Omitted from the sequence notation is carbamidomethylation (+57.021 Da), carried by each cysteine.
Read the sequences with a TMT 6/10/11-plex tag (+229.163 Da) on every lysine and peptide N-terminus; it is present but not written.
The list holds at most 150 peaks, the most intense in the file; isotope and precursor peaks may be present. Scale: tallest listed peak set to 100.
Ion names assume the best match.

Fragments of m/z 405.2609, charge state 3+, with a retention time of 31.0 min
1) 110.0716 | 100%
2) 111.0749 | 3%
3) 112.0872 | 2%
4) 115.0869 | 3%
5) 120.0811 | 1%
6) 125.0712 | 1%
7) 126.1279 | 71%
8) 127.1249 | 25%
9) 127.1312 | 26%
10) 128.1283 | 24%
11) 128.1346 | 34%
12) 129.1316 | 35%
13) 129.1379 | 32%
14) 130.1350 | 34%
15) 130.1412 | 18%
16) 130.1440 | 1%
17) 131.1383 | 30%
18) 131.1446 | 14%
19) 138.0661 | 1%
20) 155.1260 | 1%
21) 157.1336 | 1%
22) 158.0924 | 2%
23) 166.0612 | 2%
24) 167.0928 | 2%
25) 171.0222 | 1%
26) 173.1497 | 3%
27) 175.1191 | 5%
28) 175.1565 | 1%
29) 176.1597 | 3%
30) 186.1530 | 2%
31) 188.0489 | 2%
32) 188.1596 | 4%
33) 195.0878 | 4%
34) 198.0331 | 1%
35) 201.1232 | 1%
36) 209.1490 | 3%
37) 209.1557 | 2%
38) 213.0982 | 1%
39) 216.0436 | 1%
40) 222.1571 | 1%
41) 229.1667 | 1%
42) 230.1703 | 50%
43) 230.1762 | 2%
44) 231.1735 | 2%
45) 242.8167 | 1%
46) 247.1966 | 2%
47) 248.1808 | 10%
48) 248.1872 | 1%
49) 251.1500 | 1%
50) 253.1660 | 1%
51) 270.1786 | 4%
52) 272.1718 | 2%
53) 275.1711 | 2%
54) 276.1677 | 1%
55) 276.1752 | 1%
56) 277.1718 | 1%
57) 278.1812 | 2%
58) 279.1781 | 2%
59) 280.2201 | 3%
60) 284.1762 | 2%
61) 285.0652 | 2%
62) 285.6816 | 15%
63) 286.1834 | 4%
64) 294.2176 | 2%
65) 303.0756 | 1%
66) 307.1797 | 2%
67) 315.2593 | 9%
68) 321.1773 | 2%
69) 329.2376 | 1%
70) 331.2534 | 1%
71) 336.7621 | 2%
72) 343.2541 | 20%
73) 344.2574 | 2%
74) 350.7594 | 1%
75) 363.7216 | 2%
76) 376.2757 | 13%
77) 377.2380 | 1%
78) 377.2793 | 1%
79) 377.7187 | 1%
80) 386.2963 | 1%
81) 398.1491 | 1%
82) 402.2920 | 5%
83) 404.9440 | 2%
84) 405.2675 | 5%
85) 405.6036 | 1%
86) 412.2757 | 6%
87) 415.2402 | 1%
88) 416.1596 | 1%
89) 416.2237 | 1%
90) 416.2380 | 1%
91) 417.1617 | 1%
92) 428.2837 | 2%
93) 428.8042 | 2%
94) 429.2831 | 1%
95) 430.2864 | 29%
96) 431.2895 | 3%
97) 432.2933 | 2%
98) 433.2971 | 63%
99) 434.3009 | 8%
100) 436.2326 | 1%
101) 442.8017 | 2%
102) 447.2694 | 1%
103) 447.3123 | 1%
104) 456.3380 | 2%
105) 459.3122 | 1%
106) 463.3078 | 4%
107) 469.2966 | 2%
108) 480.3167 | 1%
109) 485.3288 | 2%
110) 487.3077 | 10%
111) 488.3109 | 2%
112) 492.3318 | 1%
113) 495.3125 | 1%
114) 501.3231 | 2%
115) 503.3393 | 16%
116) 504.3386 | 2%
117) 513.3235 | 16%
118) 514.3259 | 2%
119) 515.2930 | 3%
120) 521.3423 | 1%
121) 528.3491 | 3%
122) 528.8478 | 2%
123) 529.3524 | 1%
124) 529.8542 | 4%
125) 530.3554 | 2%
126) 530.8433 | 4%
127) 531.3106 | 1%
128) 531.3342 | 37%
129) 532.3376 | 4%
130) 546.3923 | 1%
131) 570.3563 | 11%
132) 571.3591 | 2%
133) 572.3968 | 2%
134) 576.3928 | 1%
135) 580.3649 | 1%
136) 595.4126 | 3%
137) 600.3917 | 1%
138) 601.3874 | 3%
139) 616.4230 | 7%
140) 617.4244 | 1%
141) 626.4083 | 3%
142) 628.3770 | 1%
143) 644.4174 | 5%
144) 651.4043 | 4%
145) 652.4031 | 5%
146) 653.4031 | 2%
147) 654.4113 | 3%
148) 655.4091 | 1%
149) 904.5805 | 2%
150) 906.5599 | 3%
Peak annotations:
  376.28 y1 +K
  433.30 y2 +G
  570.36 y3 +H
  285.68 y3 2+
  343.25 b1 +L
  430.29 b2 +S
  531.33 b3 +T
  644.42 b4 +I
  277.17 y3-NH3 2+
  412.28 b2-H2O
  513.32 b3-H2O
  626.41 b4-H2O
  315.26 a1
  402.29 a2
  503.34 a3
  616.42 a4
  167.09 HG-CO internal
  195.09 HG internal
  251.15 IH internal
  110.07 immonium H
  230.17 whole tag
  126.13 reporter ion
  127.12 reporter ion
  127.13 reporter ion
  128.13 reporter ion
  128.13 reporter ion
  129.13 reporter ion
  129.14 reporter ion
  130.14 reporter ion
  130.14 reporter ion
  130.14 reporter ion
  131.14 reporter ion
  131.14 reporter ion
  111.07 immonium H M+1
  231.17 whole tag M+1
  286.18 y3 2+ M+1
  344.26 b1 M+1
  377.28 y1 M+1
  431.29 b2 M+1
  434.30 y2 M+1
  504.34 a3 M+1
  514.33 b3-H2O M+1
  532.34 b3 M+1
  571.36 y3 M+1
  617.42 a4 M+1
Proposed peptides: {"LSTIHGK": 0.98}
Formula: C49[13C]8H98N12[15N]2O14
Calculated monoisotopic mass: 1212.7596 Da
Mass error: +1.0 ppm
Explained intensity: 79%
Source protein: Dedicator of cytokinesis protein 7 (DOCK7, Q96N67)
Position in protein: 1814-1820
Taxon: Homo sapiens

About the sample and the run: Biological source: Homo sapiens. Sample conditions: run type: fraction series; material: cells; fraction: 8. The peptides come from proteins digested with trypsin. Fragmentation: HCD; instrument: Q Exactive HF.